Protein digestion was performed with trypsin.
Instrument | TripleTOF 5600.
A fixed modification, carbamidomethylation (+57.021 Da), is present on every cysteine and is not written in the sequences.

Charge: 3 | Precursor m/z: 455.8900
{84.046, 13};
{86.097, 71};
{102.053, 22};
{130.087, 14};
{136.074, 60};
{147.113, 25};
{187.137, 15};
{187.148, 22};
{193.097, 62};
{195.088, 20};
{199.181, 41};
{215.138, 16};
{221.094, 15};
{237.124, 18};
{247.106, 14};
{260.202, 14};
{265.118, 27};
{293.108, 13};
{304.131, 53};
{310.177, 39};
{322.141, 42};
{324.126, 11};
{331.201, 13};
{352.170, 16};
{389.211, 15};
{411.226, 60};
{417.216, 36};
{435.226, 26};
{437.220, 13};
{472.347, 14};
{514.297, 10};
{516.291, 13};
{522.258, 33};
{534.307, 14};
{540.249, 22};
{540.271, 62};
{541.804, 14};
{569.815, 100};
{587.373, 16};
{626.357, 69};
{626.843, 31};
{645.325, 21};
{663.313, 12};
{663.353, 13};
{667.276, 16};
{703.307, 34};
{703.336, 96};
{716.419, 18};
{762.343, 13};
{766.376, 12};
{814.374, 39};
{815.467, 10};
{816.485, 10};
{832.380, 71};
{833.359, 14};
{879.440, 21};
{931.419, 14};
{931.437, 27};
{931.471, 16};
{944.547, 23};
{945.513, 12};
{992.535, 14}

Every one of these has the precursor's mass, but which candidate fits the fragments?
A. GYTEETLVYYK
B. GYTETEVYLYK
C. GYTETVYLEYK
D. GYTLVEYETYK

Option: D; peptide: GYTLVEYETYK. b and y ions with a match: 5 for A, 4 for B, 5 for C and 11 for D.

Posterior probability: 0.99
What each peak is:
84.046	imm(E-H2O)
86.097	imm(L/I)
130.087	y1-NH3
136.074	imm(Y)
147.113	y1
193.097	a2
221.094	b2
237.124	YT-CO internal
265.118	YT internal
304.131	b3-H2O
310.177	y2
322.141	b3
352.170	y5++
411.226	y3
417.216	b4-H2O
435.226	b4
516.291	b5-H2O
522.258	y4-H2O
540.271	y4
645.325	b6-H2O
703.336	y5
814.374	y6-H2O
832.380	y6
931.437	y7